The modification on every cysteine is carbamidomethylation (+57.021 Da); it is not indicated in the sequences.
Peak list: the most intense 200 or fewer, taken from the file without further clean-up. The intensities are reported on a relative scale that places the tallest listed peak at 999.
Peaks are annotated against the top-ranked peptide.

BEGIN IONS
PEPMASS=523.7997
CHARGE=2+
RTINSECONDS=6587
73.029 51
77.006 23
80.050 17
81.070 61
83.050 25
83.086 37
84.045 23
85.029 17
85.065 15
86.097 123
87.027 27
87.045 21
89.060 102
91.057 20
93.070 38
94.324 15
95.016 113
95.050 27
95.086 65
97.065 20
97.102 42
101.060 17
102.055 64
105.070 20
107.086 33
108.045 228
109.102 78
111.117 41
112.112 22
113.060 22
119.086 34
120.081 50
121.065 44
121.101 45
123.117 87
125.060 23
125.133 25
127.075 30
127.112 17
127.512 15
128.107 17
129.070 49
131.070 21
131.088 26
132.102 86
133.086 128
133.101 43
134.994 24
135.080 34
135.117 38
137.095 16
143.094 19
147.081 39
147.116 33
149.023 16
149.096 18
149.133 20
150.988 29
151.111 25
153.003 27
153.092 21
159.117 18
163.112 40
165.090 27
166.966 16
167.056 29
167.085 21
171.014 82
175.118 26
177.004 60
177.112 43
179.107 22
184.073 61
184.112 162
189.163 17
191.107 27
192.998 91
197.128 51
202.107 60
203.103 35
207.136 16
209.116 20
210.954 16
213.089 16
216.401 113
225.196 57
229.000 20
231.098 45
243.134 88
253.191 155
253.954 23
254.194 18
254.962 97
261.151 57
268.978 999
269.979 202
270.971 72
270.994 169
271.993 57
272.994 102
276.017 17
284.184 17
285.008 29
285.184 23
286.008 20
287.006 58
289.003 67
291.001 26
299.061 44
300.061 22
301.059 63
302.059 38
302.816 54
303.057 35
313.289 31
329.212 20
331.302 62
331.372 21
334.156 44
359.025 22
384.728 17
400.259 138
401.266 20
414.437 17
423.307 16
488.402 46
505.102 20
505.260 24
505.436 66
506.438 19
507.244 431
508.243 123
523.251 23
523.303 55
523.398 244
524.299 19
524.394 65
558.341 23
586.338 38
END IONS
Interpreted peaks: y1 (132.102) | b2 (253.191) | b3 (400.259) | b4 (586.338) | y2-H2O (243.134) | a1 (112.112) | a2 (225.196) | a4 (558.341) | immonium E-H2O (84.045) | immonium L/I (86.097) | immonium E (102.055) | immonium F (120.081) | b2 iso1 (254.194) | b3 iso1 (401.266)
Proposed peptide: [+26.0157]-LLFWVTEI
Confidence: 40%

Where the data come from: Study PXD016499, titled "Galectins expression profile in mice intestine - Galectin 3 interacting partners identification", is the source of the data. The biological source of the sample is Mus musculus. The sample: strain: C57BL/6; material: jejunum enterocytes. Proteins were proteolysed with trypsin. Fragmentation technique: HCD.